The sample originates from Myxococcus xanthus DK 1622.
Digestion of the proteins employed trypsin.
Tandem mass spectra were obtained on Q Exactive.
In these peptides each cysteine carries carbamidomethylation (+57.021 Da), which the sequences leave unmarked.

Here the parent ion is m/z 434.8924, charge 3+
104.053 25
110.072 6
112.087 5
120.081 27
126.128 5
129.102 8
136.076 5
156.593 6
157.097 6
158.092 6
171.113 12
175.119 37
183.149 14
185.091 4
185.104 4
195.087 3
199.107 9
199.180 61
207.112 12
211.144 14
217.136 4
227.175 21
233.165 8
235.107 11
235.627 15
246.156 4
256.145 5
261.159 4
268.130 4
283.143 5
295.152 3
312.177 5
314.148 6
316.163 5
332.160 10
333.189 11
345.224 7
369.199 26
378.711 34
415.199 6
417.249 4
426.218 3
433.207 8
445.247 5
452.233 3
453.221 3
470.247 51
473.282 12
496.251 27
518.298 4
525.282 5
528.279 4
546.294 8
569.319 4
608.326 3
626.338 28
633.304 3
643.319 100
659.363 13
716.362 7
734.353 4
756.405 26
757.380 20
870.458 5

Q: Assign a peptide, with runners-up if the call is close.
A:
1) TPSFIMGVTGHR (confidence 99%)

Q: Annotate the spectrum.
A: 470.247: y4, 175.119: y1, 626.338: y6, 120.081: imm F, 369.199: y3, 104.053: imm M, 757.380: y7, 235.627: y4 2+, 207.112: int(SF-CO), 171.113: a2, 235.107: int(SF), 332.160: int(PSF), 199.107: b2, 129.102: int(GV-CO), 233.165: int(FI-CO), 433.207: b4, 546.294: b5, 158.092: y1-NH3, 110.072: imm H, 415.199: b4-H2O, 156.593: y2 2+, 314.148: int(PSF-H2O), 157.097: int(GV), 312.177: y2, 445.247: int(PSFI), 870.458: y8, 112.087: imm R-NH3, 569.319: y5, 261.159: int(FI), 268.130: b3-H2O, 734.353: b7, 518.298: a5, 185.104: y3 2+, 185.091: int(PS), 528.279: b5-H2O, 453.221: y4-NH3, 195.087: int(GH), 633.304: int(PSFIMG), 608.326: y6-H2O, 452.233: y4-H2O, 295.152: y2-NH3
Probably co-isolated: ILFYTGR/2 at m/z 435.25, with 227.175: b2, 333.189: y3, 496.251: y4, 643.319: y5, 756.405: y6